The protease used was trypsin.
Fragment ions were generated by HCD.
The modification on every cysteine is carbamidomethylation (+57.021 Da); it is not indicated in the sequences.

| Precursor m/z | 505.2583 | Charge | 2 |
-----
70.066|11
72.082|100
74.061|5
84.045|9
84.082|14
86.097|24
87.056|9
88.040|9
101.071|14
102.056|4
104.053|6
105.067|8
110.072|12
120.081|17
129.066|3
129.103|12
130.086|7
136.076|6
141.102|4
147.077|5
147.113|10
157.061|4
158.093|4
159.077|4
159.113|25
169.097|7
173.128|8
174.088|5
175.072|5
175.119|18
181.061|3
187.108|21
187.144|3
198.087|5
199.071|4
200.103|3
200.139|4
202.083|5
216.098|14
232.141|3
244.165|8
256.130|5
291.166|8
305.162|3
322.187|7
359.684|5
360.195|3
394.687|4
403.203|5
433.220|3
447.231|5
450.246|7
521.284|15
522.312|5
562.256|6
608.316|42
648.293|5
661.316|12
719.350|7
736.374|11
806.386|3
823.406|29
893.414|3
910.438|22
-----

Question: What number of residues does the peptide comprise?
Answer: Its length is 9 residues.

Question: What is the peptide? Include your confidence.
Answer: VSSQSAQFR
Est. probability: 99%
Alternatives: none in contention

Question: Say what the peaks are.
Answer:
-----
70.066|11 unknown
72.082|100 Imm-V
74.061|5 unknown
84.045|9 Imm-Q-NH3
84.082|14 unknown
86.097|24 unknown
87.056|9 unknown
88.040|9 unknown
101.071|14 Imm-Q
102.056|4 unknown
104.053|6 unknown
105.067|8 unknown
110.072|12 unknown
120.081|17 Imm-F
129.066|3 unknown
129.103|12 unknown
130.086|7 unknown
136.076|6 unknown
141.102|4 unknown
147.077|5 int(SS-CO)
147.113|10 unknown
157.061|4 int(SS-H2O)
158.093|4 y1-NH3
159.077|4 int(SA)
159.113|25 a2
169.097|7 b2-H2O
173.128|8 unknown
174.088|5 unknown
175.072|5 int(SS)
175.119|18 y1
181.061|3 unknown
187.108|21 b2
187.144|3 unknown
198.087|5 int(SQ-H2O)
199.071|4 unknown
200.103|3 int(AQ)
200.139|4 unknown
202.083|5 unknown
216.098|14 int(SQ)
232.141|3 unknown
244.165|8 unknown
256.130|5 b3-H2O
291.166|8 unknown
305.162|3 y2-NH3
322.187|7 y2
359.684|5 y6-H2O^2+
360.195|3 unknown
394.687|4 unknown
403.203|5 y7-H2O^2+
433.220|3 y3-NH3
447.231|5 unknown
450.246|7 y3
521.284|15 y4
522.312|5 unknown
562.256|6 unknown
608.316|42 y5
648.293|5 unknown
661.316|12 unknown
719.350|7 y6-NH3
736.374|11 y6
806.386|3 y7-NH3
823.406|29 y7
893.414|3 y8-NH3
910.438|22 y8
-----

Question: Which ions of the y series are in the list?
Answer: y1, y2, y3, y4, y5, y6, y7 and y8.

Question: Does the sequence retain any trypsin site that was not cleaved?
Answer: No site was missed.

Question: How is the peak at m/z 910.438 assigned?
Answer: You are looking at y8 at m/z 910.438, which corresponds to the last 8 residues (SSQSAQFR), charge 1+.